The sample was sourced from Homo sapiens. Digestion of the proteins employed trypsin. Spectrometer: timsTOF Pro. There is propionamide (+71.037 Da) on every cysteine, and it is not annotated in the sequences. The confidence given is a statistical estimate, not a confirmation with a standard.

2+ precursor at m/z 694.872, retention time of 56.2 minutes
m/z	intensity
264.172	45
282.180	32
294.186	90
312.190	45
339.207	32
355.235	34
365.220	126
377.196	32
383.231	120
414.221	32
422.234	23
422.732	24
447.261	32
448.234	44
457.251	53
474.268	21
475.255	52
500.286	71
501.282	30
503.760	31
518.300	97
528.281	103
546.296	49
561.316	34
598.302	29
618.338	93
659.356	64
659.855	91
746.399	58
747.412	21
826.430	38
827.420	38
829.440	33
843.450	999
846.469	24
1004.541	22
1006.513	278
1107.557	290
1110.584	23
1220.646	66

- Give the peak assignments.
  264.172 = b3-H2O, 282.180 = b3, 312.190 = int. PIT, 355.235 = a4, 365.220 = b4-H2O, 377.196 = y3, 383.231 = b4, 422.234 = y8++, 422.732 = y8++ isotope, 448.234 = y4, 475.255 = int. PITY, 503.760 = y9++, 518.300 = a5, 528.281 = b5-H2O, 546.296 = b5, 561.316 = y5, 598.302 = int. PQGLAM, 618.338 = y6, 659.356 = y12++, 659.855 = y12++ isotope, 746.399 = y7, 826.430 = y8-NH3, 843.450 = y8, 1006.513 = y9, 1107.557 = y10, 1220.646 = y11

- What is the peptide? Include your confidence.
  APITYPQGLAMAR 0.99

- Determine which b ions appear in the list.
  b3, b4 and b5.